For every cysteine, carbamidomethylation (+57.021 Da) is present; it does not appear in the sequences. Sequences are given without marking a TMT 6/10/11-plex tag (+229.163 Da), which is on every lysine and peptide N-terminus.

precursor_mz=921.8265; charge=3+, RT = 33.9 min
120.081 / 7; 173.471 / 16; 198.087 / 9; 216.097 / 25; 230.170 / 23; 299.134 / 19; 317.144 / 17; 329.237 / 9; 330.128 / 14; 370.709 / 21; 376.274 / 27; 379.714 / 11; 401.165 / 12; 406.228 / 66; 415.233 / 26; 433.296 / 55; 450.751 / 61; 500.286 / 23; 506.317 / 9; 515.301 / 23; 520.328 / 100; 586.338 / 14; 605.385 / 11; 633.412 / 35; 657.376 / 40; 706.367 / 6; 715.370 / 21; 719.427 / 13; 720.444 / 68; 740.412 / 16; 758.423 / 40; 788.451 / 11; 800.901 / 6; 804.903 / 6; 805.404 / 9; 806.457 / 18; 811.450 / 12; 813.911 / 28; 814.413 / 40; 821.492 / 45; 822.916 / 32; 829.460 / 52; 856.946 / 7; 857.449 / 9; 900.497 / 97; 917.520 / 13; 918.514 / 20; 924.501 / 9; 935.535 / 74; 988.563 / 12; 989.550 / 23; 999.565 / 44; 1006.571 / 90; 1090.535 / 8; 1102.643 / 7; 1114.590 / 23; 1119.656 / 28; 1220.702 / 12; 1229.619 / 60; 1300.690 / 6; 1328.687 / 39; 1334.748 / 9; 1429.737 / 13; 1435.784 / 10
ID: VADAATAAVN[Deamidated]DVTNTLANTSISGK
How sure: 0.99
Alternatives: none found
Calculated mass: 2762.4704 Da
Precursor error: -4.6 ppm
Bonds covered: 22 of 23
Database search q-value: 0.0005
Protein match: RRM domain-containing protein (CTHT_0034440, G0S6C7)
Protein positions: 8-31
Precursor neutral mass: 2762.458 Da
Residues whose order the peaks leave open: A2-D3
Fragment annotation: int TN-H2O at 198.087, int TN at 216.097, whole tag at 230.170, int TNT-H2O at 299.134, int TNT at 317.144, b1 at 329.237, int VN[Deamidated]D at 330.128, y1 at 376.274, int AVN[Deamidated]D at 401.165, y2 at 433.296, b3 at 515.301, y3 at 520.328, b4 at 586.338, y4 at 633.412, b5 at 657.376, y5 at 720.444, b6-H2O at 740.412, b6 at 758.423, b7-H2O at 811.450, y6 at 821.492, b7 at 829.460, b8 at 900.497, y7-H2O at 917.520, y7-NH3 at 918.514, y7 at 935.535, y8-H2O at 988.563, y8-NH3 at 989.550, b9 at 999.565, y8 at 1006.571, b10 at 1114.590, y9 at 1119.656, y10 at 1220.702, b11 at 1229.619, a12 at 1300.690, b12 at 1328.687, y11 at 1334.748, b13 at 1429.737, y12 at 1435.784

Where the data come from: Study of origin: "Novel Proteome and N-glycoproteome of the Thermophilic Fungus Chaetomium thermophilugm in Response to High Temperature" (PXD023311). Sample organism: Thermochaetoides thermophila. Recorded for this sample: strain: CGMCC 3.17990; material: mycelium; medium: CCM medium; time: 3 days growth; temperature: 30, 50 and 55 °C mixed in one TMT set; fraction: 6. The sample was digested using trypsin. Mass spectrometer: Q Exactive Plus. Fragmentation method: HCD.